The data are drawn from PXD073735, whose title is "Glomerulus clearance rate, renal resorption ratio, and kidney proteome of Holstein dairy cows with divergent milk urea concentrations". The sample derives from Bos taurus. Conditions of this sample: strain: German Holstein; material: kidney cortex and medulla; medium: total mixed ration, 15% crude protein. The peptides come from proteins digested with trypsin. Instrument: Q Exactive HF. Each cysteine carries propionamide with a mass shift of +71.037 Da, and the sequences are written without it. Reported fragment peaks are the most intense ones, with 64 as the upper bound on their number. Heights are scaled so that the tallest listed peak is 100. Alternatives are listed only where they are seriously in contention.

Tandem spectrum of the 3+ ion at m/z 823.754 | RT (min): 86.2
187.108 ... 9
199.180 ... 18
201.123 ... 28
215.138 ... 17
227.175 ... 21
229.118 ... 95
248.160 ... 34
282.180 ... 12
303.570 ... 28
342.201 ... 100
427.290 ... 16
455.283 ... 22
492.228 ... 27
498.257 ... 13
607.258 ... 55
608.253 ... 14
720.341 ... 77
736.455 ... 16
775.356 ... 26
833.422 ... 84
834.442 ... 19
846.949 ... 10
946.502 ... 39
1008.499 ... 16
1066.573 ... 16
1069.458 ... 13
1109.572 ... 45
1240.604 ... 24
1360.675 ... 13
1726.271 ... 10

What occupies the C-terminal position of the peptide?
Lysine [K].

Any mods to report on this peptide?
No.

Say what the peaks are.
y2 +TK	248.160
y4 +ED	492.228
y5 +D	607.258
y6 +I	720.341
y7 +L	833.422
y8 +L	946.502
y9 +Y	1109.572
y10 +M	1240.604
b2 +VE	229.118
b3 +L	342.201
b4 +L	455.283
b7 +PAL	736.455
b10 +TDN	1066.573
b12 +YM	1360.675
a2	201.123
a4	427.290
int. LL-CO	199.180
int. LT	215.138
int. LL	227.175
int. LPA	282.180
int. PALTD	498.257

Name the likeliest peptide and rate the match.
VELLPALTDNYMYLLIDEDTK (secure)

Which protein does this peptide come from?
Hydroxyacylglutathione hydrolase, mitochondrial (HAGH, Q3B7M2), residues 51 to 71.

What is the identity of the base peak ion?
It is b3 at m/z 342.201: the first 3 residues (VEL), charge 1+.